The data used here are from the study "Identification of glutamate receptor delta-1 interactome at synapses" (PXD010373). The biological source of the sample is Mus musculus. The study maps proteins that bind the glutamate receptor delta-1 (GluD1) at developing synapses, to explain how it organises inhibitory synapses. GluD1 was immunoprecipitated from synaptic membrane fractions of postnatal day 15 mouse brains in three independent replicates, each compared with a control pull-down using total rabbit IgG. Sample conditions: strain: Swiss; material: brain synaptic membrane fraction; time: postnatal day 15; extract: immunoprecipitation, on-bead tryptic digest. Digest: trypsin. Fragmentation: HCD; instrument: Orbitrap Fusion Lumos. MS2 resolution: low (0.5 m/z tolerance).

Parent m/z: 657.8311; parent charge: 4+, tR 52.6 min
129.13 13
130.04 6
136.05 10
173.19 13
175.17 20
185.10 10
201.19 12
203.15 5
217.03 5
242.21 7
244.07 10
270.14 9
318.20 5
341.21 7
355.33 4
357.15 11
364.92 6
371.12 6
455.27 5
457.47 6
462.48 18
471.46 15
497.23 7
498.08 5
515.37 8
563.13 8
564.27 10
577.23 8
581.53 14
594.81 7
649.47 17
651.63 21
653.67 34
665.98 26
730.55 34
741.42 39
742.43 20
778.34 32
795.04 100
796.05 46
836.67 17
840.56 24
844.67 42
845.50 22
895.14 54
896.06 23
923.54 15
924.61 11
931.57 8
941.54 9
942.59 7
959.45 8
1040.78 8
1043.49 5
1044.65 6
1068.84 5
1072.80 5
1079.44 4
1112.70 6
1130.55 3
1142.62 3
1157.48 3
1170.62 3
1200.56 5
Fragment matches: 175.17: y1 +R; 665.98: y11 2+; 730.55: y12 2+ +E; 795.04: y13 2+ +E; 844.67: y14 2+ +V; 895.14: y15 2+ +T; 497.23: b4; 741.42: b6 +DE; 840.56: b7 +V; 941.54: b8 +T; 471.46: b8 2+; 1040.78: b9 +V; 923.54: b8-H2O; 653.67: p-H2O 4+; 136.05: imm. Y; 742.43: b6 isotope; 942.59: b8 isotope
Proposed peptide: NRILDEVTVEEDSYLAHPTRDR
Match confidence: 90%
Mods: none | Error: +0.5 ppm | Explained intensity: 50% | Bond coverage: 8 of 21 | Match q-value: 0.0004 | From protein: Pleckstrin homology domain-containing family O member 1 (Plekho1, Q9JIY0) | Organism: Mus musculus | Observed mass: 2627.295 Da